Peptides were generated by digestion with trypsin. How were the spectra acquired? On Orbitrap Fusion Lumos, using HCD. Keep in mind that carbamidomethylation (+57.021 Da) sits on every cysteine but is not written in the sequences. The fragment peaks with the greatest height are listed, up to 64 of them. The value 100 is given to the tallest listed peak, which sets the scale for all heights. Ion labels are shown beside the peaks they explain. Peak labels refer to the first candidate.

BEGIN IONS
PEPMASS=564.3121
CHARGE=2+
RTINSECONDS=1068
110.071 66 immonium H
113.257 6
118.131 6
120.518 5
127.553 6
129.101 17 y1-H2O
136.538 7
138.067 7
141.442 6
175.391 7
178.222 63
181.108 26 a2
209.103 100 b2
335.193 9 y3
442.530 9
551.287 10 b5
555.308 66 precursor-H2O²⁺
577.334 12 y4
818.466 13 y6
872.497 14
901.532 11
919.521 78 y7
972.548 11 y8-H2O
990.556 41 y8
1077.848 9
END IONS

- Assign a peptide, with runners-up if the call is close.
    HATLQK(+114.04)STK, very strong, 98%

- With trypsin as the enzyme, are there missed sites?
  No.